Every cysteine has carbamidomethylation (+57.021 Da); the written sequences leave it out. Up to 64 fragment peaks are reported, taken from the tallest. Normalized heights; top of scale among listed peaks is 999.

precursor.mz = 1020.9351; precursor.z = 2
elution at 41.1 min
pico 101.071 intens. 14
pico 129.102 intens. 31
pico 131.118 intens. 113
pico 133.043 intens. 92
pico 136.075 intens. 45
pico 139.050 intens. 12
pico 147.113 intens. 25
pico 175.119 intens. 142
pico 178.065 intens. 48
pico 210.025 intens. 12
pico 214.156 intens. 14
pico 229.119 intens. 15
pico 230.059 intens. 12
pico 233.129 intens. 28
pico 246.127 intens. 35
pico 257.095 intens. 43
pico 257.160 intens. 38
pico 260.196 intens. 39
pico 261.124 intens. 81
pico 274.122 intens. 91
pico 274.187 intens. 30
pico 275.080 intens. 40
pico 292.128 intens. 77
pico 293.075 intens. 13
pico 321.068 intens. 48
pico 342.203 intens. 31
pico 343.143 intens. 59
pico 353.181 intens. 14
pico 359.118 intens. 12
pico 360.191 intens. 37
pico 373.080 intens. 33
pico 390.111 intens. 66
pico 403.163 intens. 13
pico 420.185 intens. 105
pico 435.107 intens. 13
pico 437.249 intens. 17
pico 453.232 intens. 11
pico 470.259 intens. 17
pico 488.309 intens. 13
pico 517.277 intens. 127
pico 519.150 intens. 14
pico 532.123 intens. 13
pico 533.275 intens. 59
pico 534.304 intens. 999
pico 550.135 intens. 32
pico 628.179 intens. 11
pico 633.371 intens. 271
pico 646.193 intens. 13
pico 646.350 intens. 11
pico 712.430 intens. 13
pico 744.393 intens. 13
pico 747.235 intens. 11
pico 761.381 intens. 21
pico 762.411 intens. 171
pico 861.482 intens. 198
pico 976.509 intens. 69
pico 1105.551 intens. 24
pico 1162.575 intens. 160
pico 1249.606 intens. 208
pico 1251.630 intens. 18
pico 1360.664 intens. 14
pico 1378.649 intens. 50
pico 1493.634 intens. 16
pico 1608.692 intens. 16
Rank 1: LCCNDESGEDVEVPYVR (prob. 99%)
Calculated mass: 2039.8565 Da | Precursor error: -0.4 ppm | Matched intensity: 75% | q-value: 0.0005 | Observed mass: 2039.856 Da
Peak assignments: 133.043 [Imm-C(cam)] | 136.075 [Imm-Y] | 175.119 [y1] | 229.119 [int VE] | 233.129 [int PY-CO] | 246.127 [a2] | 257.160 [y2-NH3] | 261.124 [int PY] | 274.122 [b2] | 274.187 [y2] | 275.080 [int CN] | 293.075 [int CC-CO] | 321.068 [int CC] | 359.118 [int NDE] | 360.191 [int VPY] | 437.249 [y3] | 517.277 [y4-NH3] | 519.150 [int CNDE] | 534.304 [y4] | 550.135 [int CCND] | 633.371 [y5] | 646.193 [b5-NH3] | 762.411 [y6] | 861.482 [y7] | 976.509 [y8] | 1105.551 [y9] | 1162.575 [y10] | 1249.606 [y11] | 1378.649 [y12]

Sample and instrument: Biological source: Mus musculus. Splenic dendritic cells (Flt3-L expanded) lysed; reduced (TCEP), alkylated (iodoacetamide), digested with Lys-C, trypsin and Glu-C; C18 desalted. Easy nLC 1000, 120 min gradient, Q Exactive HF positive DDA top15 HCD; technical duplicates. Enzyme: trypsin. Instrument = Q Exactive HF.